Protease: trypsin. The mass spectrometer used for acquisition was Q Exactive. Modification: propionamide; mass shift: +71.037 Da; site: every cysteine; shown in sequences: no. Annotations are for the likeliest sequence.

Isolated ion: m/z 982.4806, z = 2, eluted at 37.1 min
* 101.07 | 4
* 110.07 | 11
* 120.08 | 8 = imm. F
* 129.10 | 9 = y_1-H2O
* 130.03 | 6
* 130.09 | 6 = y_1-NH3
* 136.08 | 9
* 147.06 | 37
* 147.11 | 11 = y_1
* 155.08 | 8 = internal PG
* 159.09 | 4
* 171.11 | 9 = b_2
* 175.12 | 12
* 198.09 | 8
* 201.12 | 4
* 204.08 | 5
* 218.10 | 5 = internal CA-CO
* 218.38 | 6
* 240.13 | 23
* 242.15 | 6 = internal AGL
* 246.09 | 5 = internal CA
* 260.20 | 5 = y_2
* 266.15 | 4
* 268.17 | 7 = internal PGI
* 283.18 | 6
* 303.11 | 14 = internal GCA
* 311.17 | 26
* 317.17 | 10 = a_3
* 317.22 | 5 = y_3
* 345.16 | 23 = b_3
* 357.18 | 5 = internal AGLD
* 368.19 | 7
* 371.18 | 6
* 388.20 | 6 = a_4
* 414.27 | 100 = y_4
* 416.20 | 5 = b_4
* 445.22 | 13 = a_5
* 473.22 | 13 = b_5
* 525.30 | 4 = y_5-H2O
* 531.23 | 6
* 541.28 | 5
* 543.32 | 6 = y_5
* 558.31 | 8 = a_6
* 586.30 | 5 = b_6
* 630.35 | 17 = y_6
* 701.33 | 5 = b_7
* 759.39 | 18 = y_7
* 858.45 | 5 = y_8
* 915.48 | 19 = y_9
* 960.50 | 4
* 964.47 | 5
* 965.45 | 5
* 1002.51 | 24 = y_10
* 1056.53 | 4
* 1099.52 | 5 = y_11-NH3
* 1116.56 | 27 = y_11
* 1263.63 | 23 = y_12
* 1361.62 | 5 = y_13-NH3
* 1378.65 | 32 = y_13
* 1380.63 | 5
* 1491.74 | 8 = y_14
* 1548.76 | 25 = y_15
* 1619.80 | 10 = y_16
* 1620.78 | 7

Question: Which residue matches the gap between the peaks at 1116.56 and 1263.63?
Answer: The match is phenylalanine (F): gap 147.07, residue mass 147.07.

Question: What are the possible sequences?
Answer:
* LGCAGLDFNSGVESEPGIK (99%)

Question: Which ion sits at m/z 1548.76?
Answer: m/z 1548.76 represents y_15, namely the last 15 residues (GLDFNSGVESEPGIK), charge 1+.